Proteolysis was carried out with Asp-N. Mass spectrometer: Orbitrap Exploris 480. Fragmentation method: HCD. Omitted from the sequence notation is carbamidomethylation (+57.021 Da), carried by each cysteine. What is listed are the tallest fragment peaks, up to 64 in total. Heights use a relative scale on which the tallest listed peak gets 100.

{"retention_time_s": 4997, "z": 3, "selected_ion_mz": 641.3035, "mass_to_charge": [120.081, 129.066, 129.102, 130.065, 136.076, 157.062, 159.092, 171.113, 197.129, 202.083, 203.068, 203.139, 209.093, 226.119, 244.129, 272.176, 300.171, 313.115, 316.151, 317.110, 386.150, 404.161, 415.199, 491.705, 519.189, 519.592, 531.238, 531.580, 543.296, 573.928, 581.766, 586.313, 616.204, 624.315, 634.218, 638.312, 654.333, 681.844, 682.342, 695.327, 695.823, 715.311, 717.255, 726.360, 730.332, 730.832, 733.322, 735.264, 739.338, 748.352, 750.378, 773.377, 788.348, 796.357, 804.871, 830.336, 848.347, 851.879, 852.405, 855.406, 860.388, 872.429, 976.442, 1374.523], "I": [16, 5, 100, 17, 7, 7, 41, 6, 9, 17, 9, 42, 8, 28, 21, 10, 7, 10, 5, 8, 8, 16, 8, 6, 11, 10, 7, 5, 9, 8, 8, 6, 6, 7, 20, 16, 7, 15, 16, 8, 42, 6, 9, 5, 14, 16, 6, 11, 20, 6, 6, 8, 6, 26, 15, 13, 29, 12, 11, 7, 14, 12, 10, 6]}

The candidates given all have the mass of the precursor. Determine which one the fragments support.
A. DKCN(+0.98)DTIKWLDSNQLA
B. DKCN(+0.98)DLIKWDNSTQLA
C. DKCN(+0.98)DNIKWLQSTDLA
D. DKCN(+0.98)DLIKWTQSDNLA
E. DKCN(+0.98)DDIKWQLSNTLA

Pick A, DKCN(+0.98)DTIKWLDSNQLA.

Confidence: confident, 99%
Peak identities:
mz,ion
159.092,immonium W
202.083,internal SN
203.068,internal DS
203.139,y2
226.119,b2-18
244.129,b2
272.176,internal WL-28
300.171,internal WL
316.151,internal LDS
317.110,internal DSN
386.150,b3-18
404.161,b3
415.199,internal WLD
519.189,b4
543.296,internal KWLD
581.766,b9^2
616.204,b5-18
634.218,b5
638.312,b10^2
695.823,b11^2
717.255,b6-18
730.332,b12-18^2
730.832,b12-18^2 isotope
735.264,b6
739.338,b12^2
796.357,b13^2
830.336,b7-18
848.347,b7
851.879,b14-17^2
860.388,b14^2
976.442,b8